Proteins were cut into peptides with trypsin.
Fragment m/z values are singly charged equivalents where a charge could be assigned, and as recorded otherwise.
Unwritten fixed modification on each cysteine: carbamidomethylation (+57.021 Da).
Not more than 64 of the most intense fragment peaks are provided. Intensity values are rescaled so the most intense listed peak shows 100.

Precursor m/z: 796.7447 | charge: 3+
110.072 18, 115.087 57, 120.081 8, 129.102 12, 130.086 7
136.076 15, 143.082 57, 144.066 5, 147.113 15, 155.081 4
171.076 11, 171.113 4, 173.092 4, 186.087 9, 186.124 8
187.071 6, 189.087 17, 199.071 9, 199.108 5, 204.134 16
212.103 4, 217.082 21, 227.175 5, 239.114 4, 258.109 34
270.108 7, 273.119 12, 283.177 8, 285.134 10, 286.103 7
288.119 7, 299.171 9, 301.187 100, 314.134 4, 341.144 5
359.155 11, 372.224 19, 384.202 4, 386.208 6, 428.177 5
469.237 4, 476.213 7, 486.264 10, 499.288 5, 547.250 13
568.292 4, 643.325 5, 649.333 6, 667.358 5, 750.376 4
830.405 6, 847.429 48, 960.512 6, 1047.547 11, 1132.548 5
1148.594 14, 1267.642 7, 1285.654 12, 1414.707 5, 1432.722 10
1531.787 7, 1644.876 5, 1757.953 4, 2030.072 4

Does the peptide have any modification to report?
No, nothing to report.

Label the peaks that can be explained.
y1 +K (147.11), y2 +G (204.13), y3 +P (301.19), y4 +A (372.22), y5 +N (486.26), y6 +Y (649.33), y7 +T (750.38), y8 +P (847.43), y9 +L (960.51), y10 +S (1047.55), y11 +T (1148.59), y12 +H (1285.65), y12(2+) (643.33), y13 +F (1432.72), y14 +V (1531.79), y15 +L (1644.88), y16 +L (1757.95), y19 +SGQ (2030.07), b2 +AA (143.08), b3 +D (258.11), b4 +T (359.16), y1-H2O (129.10), y1-NH3 (130.09), y2-H2O (186.12), y3-H2O (283.18), y5-NH3 (469.24), y8-NH3 (830.41), y12-H2O (1267.64), y13-H2O (1414.71), b4-H2O (341.14), b5-H2O (428.18), a2 (115.09), internal-PG (155.08), internal-TS-H2O (171.08), internal-PT-CO (171.11), internal-GQ (186.09), internal-AD (187.07), internal-TS (189.09), internal-DT-H2O (199.07), internal-PT (199.11), internal-DT (217.08), internal-LL (227.18), internal-HT (239.11), internal-ADT-H2O (270.11), internal-SGQ (273.12), internal-FH (285.13), internal-ADT (288.12), internal-GQL (299.17), internal-VFH (384.20), internal-PTYN (476.21), internal-PTYNA (547.25), imm. H (110.07), imm. F (120.08), imm. Y (136.08)

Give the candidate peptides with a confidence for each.
1. AADTSGQLLVFHTSLPTYNAPGK: 0.99

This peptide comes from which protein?
SFRICE_019936 (SFRICE_019936, A0A2H1WSN1, Spodoptera frugiperda), residues 986 to 1008; the same sequence is also encoded elsewhere (other genes: 2).

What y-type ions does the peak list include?
y1, y2, y3, y4, y5, y6, y7, y8, y9, y10, y11, y12, y13, y14, y15, y16 and y19.

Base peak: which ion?
mz=301.187; ion=y3; description=the last 3 residues (PGK), charge 1+